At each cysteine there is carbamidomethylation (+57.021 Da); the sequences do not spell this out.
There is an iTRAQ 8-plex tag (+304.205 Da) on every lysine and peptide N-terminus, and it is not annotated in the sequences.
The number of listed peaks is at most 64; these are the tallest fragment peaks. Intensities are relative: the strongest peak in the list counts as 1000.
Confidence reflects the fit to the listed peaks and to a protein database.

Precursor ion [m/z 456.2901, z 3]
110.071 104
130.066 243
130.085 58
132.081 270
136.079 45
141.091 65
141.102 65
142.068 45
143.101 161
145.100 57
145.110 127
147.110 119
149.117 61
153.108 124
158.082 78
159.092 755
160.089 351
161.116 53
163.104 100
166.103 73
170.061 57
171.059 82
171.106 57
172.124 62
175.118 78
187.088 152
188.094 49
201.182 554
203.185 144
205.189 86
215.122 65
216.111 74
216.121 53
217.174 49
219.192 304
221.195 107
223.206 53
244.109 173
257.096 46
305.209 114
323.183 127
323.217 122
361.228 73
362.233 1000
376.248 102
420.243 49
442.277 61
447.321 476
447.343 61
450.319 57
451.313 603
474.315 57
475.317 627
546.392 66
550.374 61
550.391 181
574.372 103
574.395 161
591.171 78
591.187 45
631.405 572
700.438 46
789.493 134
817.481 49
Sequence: GLVGWVK
How sure: very high
Alternative assignments: none close
PTMs: only the fixed ones; Elemental formula: C51[13C]14H107N15[15N]2O14; Monoisotopic mass: 1365.8594 Da; Error: -8.0 ppm; Backbone bonds with an ion: 6 of 6; Protein: Acylphosphatase-2 (Acyp2, P56375); Organism: Mus musculus; Measured neutral mass: 1365.848 Da
Peak annotations: 362.233 [b1], 159.092 [imm W], 475.317 [b2], 451.313 [y1], 631.405 [b4], 447.321 [a2], 550.391 [y2], 244.109 [int(GW)], 574.395 [b3], 789.493 [a5], 216.111 [int(GW-CO)], 546.392 [a3], 817.481 [b5]

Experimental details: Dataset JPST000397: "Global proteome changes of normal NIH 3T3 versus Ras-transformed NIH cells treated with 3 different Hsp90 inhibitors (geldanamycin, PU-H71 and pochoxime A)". The sample under study is from Mus musculus. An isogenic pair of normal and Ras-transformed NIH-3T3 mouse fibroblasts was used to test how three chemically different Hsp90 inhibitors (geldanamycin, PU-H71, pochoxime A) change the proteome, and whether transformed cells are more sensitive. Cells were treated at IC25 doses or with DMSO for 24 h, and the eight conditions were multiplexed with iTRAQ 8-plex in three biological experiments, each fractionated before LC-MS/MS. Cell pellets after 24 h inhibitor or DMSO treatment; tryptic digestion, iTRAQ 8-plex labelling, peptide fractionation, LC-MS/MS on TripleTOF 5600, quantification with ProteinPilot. Conditions of this sample: material: cultured fibroblast cells; time: 24 h treatment; medium: DMEM with 10% fetal bovine serum; mixed in run: normal NIH-3T3 and Ras-transformed NIH-3T3 cells treated with vehicle (DMSO), geldanamycin, PU-H71 or pochoxime A. Digestion was done with trypsin. MS/MS acquired on TripleTOF 5600.